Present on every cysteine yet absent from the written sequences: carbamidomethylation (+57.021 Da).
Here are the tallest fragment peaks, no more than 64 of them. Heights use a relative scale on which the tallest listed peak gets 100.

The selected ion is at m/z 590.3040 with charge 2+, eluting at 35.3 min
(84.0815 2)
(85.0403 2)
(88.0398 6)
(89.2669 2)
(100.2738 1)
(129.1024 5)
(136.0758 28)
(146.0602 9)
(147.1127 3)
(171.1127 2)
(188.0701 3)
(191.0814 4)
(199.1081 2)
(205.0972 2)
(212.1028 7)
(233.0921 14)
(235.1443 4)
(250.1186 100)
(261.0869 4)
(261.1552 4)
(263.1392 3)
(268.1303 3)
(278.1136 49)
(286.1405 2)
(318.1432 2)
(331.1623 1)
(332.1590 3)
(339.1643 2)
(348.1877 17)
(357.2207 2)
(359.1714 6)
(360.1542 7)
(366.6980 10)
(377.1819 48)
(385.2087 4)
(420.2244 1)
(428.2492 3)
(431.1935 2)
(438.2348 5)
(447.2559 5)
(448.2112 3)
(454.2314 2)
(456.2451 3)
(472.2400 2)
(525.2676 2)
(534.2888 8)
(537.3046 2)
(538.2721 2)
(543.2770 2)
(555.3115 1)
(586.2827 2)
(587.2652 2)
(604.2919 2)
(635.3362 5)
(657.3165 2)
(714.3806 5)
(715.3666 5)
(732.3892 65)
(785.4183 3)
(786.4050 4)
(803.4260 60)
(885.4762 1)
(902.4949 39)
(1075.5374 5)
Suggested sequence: NYVAPTSVSNK
Est. probability: 99%
Modifications: none
Calculated monoisotopic mass: 1178.5932 Da
Precursor error: +0.3 ppm
Explained intensity: 84%
From protein: Uncharacterized protein (PBR_0146, D8DXW1)
Protein positions: 509-519
Species: Segatella baroniae
Order not shown by the fragments: N1-Y2
Ion assignments: 84.0815 imm. K-NH3, 129.1024 y1-H2O, 136.0758 imm. Y, 147.1127 y1, 171.1127 internal VA, 199.1081 internal PT, 235.1443 internal YV-CO, 250.1186 a2, 261.0869 b2-NH3, 261.1552 y2, 263.1392 internal YV, 268.1303 internal PTS-H2O, 278.1136 b2, 286.1405 internal PTS, 331.1623 y3-NH3, 348.1877 y3, 359.1714 b3-H2O, 360.1542 b3-NH3, 366.6980 y7²⁺, 377.1819 b3, 385.2087 internal PTSV, 431.1935 b4-NH3, 447.2559 y4, 472.2400 internal PTSVS, 534.2888 y5, 586.2827 internal PTSVSN, 635.3362 y6, 714.3806 y7-H2O, 715.3666 y7-NH3, 732.3892 y7, 785.4183 y8-H2O, 786.4050 y8-NH3, 803.4260 y8, 885.4762 y9-NH3, 902.4949 y9

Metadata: Taxon: Segatella baroniae B14. Recorded for this sample: strain: B14; material: cells; medium: M2-B. The sample was digested using trypsin. These are HCD spectra acquired on Q Exactive HF.